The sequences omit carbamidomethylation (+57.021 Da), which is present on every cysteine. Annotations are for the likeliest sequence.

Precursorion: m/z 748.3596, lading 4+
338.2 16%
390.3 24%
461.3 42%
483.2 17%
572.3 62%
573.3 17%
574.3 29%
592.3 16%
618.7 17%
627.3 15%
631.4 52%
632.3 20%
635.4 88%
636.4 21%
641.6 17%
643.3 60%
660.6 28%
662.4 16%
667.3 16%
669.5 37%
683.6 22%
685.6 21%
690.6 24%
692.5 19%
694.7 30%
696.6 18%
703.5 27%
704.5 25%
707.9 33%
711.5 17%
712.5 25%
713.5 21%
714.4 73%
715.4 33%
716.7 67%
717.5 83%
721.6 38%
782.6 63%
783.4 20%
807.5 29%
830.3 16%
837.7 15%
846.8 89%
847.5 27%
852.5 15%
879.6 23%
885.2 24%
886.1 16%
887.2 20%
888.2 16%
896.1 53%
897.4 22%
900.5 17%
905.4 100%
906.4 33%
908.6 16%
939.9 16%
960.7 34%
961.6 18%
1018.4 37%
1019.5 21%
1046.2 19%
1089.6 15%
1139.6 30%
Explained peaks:
m/z 338.2: y2 +YR
m/z 572.3: y4 +SM(+15.99)
m/z 643.3: y5 +A
m/z 714.4: y6 +A
m/z 900.5: y8 +GE
m/z 852.5: b7
m/z 669.5: b12++
m/z 782.6: b14++ +LL
m/z 846.8: b15++ +Q
m/z 896.1: b16++ +V
m/z 960.7: b17++ +E
m/z 1046.2: b19++ +GN
m/z 837.7: b15-H2O++
m/z 887.2: b16-H2O++
m/z 573.3: y4 13C
m/z 715.4: y6 13C
Best hit: EIQHTKDEGDALLLQVEGNGEAASM(+15.99)YR, probability 99%
PTMs: oxidation on M25; Monoisotopic mass: 2989.4087 Da; From protein: Uncharacterized protein (TCDM_01567, V5BYJ2); Protein's organism: Trypanosoma cruzi; Neutral mass: 2989.409 Da

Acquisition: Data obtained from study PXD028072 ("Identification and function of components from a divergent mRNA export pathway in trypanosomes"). Sample organism: Trypanosoma cruzi Dm28c. Proteolytic enzyme: trypsin. What were the spectra measured on? LTQ Orbitrap XL ETD. Fragments were measured at unit resolution, so match them within 0.5 m/z.